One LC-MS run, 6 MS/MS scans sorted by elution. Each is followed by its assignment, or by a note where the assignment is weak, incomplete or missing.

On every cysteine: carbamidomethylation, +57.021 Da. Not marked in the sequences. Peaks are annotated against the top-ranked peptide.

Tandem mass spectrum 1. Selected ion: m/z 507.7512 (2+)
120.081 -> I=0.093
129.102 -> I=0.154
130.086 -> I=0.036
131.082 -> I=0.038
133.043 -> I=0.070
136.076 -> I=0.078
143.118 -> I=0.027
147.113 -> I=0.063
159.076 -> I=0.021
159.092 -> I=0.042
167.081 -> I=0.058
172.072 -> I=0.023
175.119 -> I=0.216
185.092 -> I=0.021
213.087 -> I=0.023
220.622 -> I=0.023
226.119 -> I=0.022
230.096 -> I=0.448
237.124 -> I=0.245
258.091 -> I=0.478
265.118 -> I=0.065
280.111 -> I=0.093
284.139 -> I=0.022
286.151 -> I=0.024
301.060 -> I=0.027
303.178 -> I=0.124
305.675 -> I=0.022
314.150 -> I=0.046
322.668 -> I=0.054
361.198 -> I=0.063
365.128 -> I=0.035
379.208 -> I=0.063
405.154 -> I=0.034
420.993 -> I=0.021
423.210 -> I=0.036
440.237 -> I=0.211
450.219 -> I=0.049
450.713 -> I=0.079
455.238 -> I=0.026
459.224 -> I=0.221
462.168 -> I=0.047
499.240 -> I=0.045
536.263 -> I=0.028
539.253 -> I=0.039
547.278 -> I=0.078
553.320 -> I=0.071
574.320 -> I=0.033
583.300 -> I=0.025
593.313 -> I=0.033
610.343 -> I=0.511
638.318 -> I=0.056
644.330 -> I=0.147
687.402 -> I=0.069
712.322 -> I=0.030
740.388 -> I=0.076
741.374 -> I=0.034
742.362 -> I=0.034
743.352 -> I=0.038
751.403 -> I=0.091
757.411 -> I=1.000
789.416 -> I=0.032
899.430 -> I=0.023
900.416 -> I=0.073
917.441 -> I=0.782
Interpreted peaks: 120.081 is immonium F, 133.043 is immonium C(cam), 175.119 is y1, 230.096 is a2, 258.091 is b2, 286.151 is y2-NH3, 303.178 is y2, 305.675 is y5++, 365.128 is internal-CFG, 379.208 is y6++, 423.210 is y3-NH3, 440.237 is y3, 450.713 is y7-NH3++, 455.238 is internal-FGLH, 459.224 is y7++, 499.240 is precursor-NH3++, 553.320 is y4, 593.313 is y5-NH3, 610.343 is y5, 712.322 is b6, 740.388 is y6-NH3, 757.411 is y6, 900.416 is y7-NH3, 917.441 is y7
Suggested sequence: PCFGLHQR
How sure: confident, 99%
Modified residues: only the fixed ones
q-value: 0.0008
Specificity: one end was not made by the enzyme

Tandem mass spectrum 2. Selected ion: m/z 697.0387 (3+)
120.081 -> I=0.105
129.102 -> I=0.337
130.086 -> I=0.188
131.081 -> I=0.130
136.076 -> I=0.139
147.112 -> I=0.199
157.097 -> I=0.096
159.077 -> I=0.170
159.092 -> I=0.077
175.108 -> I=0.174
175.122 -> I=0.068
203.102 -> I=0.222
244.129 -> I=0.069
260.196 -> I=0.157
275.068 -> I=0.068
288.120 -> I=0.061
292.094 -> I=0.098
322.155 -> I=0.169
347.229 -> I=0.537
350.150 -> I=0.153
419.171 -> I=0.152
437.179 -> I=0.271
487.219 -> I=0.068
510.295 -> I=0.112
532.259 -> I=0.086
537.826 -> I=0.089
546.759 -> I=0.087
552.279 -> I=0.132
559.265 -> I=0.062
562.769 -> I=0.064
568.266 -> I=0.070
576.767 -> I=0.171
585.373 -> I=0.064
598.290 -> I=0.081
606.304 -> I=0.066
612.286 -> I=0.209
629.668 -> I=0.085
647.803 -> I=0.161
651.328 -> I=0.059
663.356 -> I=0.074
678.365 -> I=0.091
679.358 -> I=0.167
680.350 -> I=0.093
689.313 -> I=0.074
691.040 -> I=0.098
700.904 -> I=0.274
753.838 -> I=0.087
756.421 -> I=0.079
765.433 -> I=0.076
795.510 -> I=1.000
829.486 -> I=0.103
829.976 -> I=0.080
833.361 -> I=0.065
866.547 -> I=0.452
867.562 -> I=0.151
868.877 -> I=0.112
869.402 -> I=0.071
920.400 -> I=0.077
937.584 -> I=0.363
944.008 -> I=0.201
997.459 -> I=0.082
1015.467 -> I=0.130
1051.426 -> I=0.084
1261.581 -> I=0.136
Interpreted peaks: 131.081 is internal-TG-CO, 159.077 is internal-TG, 175.108 is a2, 175.122 is y1, 203.102 is b2, 244.129 is internal-N(deam)K, 537.826 is y10++, 576.767 is b12++, 585.373 is y5, 612.286 is b13++, 647.803 is b14++, 663.356 is y20+++, 689.313 is b7, 691.040 is precursor-H2O+++, 700.904 is y14++, 756.421 is y15-H2O++, 765.433 is y15++, 795.510 is y7, 829.486 is y16++, 866.547 is y8, 937.584 is y9, 944.008 is y19++, 997.459 is b11-H2O, 1015.467 is b11
Suggested sequence: TTGGN(deam)KEPGATHAAPLSPILR
How sure: fairly confident, 95%
Modified residues: deamidation on N5
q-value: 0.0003

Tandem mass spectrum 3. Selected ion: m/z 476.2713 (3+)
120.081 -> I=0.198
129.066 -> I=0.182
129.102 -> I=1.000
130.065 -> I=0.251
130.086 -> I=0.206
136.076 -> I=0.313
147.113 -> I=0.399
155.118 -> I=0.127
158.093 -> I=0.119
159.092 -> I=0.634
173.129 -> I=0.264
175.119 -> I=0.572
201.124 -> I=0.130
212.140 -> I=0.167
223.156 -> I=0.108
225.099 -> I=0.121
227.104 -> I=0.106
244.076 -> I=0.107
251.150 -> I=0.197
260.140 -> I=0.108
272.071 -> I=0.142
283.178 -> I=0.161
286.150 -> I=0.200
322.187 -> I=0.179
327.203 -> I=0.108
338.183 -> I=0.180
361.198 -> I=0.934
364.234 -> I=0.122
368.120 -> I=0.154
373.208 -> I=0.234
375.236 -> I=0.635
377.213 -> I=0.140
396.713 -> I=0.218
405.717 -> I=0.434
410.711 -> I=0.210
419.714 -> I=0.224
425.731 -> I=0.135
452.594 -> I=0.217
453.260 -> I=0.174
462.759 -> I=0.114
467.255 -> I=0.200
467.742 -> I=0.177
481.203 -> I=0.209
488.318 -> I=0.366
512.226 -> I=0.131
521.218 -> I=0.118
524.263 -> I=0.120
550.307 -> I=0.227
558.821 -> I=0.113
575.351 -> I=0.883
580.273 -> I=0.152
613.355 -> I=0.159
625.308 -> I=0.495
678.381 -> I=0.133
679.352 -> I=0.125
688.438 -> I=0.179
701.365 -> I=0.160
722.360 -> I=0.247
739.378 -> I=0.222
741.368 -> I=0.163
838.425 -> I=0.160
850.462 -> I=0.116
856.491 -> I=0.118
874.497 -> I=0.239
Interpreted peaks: 129.066 is b2, 158.093 is y1-NH3, 175.119 is y1, 375.236 is y3, 452.594 is y13+++, 488.318 is y4, 550.307 is y10-NH3++, 558.821 is y10++, 575.351 is y5, 678.381 is y13++, 688.438 is y6, 739.378 is b8, 856.491 is y8-H2O, 874.497 is y8
Suggested sequence: AGT(-h2o)VNKGELSISLR
How sure: fairly confident, 85%
Modified residues: dehydration on T3
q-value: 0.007

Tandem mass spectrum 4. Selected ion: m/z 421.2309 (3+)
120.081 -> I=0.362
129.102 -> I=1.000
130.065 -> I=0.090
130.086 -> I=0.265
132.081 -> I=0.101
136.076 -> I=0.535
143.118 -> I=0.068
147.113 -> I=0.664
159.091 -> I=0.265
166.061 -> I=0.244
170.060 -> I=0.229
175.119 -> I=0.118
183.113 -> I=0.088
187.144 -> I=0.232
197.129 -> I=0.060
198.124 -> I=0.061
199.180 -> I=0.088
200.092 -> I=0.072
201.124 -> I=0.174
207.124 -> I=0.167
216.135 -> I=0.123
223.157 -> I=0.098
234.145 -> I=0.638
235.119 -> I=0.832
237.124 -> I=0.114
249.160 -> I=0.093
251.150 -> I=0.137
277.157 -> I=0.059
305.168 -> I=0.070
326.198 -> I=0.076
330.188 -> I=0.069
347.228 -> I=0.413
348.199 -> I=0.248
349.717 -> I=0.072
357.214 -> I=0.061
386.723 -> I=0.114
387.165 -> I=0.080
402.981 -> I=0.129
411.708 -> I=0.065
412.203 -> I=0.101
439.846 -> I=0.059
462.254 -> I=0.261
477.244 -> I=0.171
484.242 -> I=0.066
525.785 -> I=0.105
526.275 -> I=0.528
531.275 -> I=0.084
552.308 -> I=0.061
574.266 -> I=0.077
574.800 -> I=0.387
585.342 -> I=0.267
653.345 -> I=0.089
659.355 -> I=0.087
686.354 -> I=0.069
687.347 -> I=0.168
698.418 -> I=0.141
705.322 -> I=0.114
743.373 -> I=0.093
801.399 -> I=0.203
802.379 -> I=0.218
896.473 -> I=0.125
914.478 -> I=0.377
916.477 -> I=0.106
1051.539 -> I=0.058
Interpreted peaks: 129.102 is y1-H2O, 130.086 is y1-NH3, 147.113 is y1, 216.135 is y2-H2O, 234.145 is y2, 330.188 is b3-H2O, 347.228 is y3, 348.199 is b3, 462.254 is y4, 477.244 is internal-PHLE, 526.275 is y9++, 574.800 is y10++, 687.347 is b6, 801.399 is y7, 896.473 is y8-H2O, 914.478 is y8, 1051.539 is y9
Suggested sequence: LPHLEN(-nh3)LDLSK
How sure: leaning, 70%

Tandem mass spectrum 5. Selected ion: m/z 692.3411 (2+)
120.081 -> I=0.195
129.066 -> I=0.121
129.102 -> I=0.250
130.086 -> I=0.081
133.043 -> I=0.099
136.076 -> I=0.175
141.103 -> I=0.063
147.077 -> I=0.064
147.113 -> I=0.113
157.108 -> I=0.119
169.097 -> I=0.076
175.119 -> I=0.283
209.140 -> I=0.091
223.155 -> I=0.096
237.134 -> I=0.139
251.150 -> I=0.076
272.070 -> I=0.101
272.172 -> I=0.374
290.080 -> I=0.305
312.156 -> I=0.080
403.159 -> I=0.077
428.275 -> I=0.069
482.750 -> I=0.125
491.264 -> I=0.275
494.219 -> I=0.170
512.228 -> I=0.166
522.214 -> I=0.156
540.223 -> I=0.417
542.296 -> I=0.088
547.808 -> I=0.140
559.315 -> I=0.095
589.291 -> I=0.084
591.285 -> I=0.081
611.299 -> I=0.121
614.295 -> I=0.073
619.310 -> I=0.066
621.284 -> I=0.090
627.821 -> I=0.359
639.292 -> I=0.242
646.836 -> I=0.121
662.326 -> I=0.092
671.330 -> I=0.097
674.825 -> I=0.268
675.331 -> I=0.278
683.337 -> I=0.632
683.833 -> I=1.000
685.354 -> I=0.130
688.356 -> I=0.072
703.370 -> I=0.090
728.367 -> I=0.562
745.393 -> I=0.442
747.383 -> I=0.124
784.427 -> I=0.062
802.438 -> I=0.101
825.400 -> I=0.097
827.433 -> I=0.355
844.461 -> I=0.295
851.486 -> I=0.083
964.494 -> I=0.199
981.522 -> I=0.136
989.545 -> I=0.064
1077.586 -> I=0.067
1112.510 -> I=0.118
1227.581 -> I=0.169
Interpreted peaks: 133.043 is immonium C(cam), 157.108 is y1-H2O, 175.119 is y1, 209.140 is internal-HV-CO, 223.155 is internal-LH-CO, 237.134 is internal-HV, 251.150 is internal-LH, 272.070 is b2-H2O, 272.172 is y2, 290.080 is b2, 428.275 is y3, 482.750 is y7-NH3++, 491.264 is y7++, 512.228 is a4, 522.214 is b4-H2O, 540.223 is b4, 547.808 is y8++, 559.315 is y4, 611.299 is a5, 619.310 is y9-NH3++, 621.284 is b5-H2O, 627.821 is y9++, 639.292 is b5, 683.337 is precursor-H2O++, 683.833 is precursor-NH3++, 728.367 is y5-NH3, 745.393 is y5, 827.433 is y6-NH3, 844.461 is y6, 964.494 is y7-NH3, 981.522 is y7, 1077.586 is y8-NH3, 1112.510 is b8
Suggested sequence: ECLHVWMRPR
How sure: confident, 99%
Modified residues: only the fixed ones
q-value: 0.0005
Specificity: one end was not made by the enzyme

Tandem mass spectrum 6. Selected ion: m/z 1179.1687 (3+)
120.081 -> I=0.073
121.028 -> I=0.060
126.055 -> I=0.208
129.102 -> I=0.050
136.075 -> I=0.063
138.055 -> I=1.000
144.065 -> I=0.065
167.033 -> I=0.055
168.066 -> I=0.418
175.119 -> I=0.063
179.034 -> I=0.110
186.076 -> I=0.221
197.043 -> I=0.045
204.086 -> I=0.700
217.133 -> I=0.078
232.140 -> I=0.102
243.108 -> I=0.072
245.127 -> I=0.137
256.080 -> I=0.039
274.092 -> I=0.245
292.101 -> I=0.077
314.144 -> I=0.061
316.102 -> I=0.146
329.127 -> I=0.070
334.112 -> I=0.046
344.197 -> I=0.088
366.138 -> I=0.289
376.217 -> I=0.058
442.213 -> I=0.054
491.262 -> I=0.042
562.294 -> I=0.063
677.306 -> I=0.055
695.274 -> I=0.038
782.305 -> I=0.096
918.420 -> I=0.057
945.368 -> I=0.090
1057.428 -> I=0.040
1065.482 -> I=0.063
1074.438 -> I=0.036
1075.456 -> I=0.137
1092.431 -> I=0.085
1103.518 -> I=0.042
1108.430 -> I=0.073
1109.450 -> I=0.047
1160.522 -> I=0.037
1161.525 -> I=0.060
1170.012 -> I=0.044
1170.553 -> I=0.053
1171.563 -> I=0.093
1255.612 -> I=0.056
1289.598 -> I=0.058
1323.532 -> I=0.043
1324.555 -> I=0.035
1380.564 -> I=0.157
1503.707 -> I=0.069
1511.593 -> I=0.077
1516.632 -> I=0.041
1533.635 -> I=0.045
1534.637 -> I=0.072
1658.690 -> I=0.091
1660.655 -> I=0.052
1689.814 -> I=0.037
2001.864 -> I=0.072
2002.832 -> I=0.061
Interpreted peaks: 120.081 is immonium F, 136.075 is immonium Y, 175.119 is y1, 232.140 is y2, 243.108 is b2, 314.144 is b3, 695.274 is y6, 782.305 is y7, 945.368 is y8, 1074.438 is b11-H2O, 1092.431 is b11, 1108.430 is y9, 1323.532 is y11, 1380.564 is y12, 1511.593 is y13, 1516.632 is b15-NH3, 1533.635 is b15, 1534.637 is b15 iso1, 2001.864 is y17
Suggested sequence: NQAYGGNSN(deam)GQPCALPFVFMGNTYYSCTSDGR via the M+1 peak
How sure: leaning, 70%
Alternatives: NQAYGGN(deam)SNGQPCALPFVFMGNTYYSCTSDGR via the M+1 peak - doubtful, 15%

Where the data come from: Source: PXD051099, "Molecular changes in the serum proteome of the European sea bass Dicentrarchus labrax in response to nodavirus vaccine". Material from Dicentrarchus labrax was analysed. Recorded for this sample: material: blood serum. Proteolysis was carried out with trypsin. Which instrument? Orbitrap Exploris 480.